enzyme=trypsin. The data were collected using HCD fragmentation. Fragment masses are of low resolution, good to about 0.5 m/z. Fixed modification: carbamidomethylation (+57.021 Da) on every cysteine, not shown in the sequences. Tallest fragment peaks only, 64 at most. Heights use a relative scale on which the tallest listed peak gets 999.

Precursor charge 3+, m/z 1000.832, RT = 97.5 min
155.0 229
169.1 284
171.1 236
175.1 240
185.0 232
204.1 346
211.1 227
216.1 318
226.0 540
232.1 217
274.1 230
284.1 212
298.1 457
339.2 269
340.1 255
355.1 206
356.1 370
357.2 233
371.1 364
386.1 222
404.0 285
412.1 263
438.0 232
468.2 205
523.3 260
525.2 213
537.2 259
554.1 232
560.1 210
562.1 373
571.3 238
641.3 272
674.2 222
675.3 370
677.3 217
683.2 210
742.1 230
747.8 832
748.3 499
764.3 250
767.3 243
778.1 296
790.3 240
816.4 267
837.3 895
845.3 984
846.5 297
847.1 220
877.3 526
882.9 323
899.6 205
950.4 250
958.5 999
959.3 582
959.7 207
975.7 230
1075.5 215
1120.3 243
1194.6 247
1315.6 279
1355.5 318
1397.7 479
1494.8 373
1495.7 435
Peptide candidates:
1. VSPICLPGTSSEYDPPENVLGLISGWGR: 0.90
Modifications: only the fixed ones; Monoisotopic mass: 2999.4699 Da; Intensity explained: 33%; Cleavages seen: 10 of 27; Precursor neutral mass: 2999.474 Da; Residues whose order the peaks leave open: V1-P3, I4-P7, G8-D14, P16-V19, G21-L22, S24-W26
Peak assignments:
155.0 229 unknown
169.1 284 b2-H2O
171.1 236 unknown
175.1 240 y1
185.0 232 unknown
204.1 346 unknown
211.1 227 unknown
216.1 318 unknown
226.0 540 unknown
232.1 217 y2
274.1 230 unknown
284.1 212 b3
298.1 457 unknown
339.2 269 unknown
340.1 255 unknown
355.1 206 unknown
356.1 370 unknown
357.2 233 unknown
371.1 364 unknown
386.1 222 unknown
404.0 285 unknown
412.1 263 unknown
438.0 232 unknown
468.2 205 unknown
523.3 260 unknown
525.2 213 unknown
537.2 259 unknown
554.1 232 unknown
560.1 210 unknown
562.1 373 y5
571.3 238 unknown
641.3 272 unknown
674.2 222 unknown
675.3 370 y6
677.3 217 unknown
683.2 210 unknown
742.1 230 unknown
747.8 832 y14^2+
748.3 499 unknown
764.3 250 unknown
767.3 243 b7
778.1 296 unknown
790.3 240 unknown
816.4 267 unknown
837.3 895 unknown
845.3 984 y8
846.5 297 y8 isotope
847.1 220 unknown
877.3 526 unknown
882.9 323 unknown
899.6 205 unknown
950.4 250 unknown
958.5 999 y9
959.3 582 y9 isotope
959.7 207 unknown
975.7 230 unknown
1075.5 215 unknown
1120.3 243 unknown
1194.6 247 unknown
1315.6 279 unknown
1355.5 318 unknown
1397.7 479 y13
1494.8 373 y14
1495.7 435 y14 isotope